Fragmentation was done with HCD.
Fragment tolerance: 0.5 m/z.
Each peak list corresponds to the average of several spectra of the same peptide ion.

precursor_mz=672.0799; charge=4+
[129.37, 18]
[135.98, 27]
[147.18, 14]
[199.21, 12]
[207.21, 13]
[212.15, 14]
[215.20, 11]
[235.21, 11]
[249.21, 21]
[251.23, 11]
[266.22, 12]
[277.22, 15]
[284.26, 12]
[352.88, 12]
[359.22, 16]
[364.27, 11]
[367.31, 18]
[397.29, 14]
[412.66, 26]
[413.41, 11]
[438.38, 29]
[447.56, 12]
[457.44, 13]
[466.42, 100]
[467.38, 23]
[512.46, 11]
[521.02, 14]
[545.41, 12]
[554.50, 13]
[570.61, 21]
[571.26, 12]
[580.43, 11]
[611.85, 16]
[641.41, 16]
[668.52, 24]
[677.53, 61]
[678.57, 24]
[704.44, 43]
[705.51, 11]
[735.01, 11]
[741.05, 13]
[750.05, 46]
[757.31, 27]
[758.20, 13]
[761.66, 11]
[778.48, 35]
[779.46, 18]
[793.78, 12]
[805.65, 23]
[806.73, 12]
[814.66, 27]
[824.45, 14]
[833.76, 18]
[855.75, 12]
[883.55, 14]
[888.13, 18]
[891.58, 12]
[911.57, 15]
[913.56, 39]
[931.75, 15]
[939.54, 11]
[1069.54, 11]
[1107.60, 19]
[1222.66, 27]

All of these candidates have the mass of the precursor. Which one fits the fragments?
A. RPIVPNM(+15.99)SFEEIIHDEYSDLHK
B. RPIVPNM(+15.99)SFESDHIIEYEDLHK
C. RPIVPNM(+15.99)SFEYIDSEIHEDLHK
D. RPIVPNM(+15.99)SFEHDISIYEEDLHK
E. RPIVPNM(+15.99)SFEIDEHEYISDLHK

C, that is, RPIVPNM(+15.99)SFEYIDSEIHEDLHK. Matched b and y fragment ions: 18 for A, 19 for B, 25 for C, 18 for D and 18 for E.

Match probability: 0.99
Fragment assignments:
b4: 466.42
b6: 677.53
y12 2+: 750.05
y6: 778.48
a4: 438.38
y13 2+: 814.66
y10: 1222.66
b6 M+1: 678.57
y11 2+: 668.52
b4 M+1: 467.38
y9: 1107.60
b14 2+: 833.76
y6 M+1: 779.46
y14 2+: 888.13
b3: 367.31
y10 2+: 611.85
y5: 641.41
b8: 911.57
y15 2+: 931.75
a8: 883.55
b7 or b14-H2O 2+: 824.45
y3: 397.29
y1: 147.18
y9 2+: 554.50
y18 3+ or y12-H2O 2+: 741.05
y7: 891.58
b5-H2O: 545.41
y3 2+: 199.21
y2-H2O: 266.22
y2: 284.26
y4: 512.46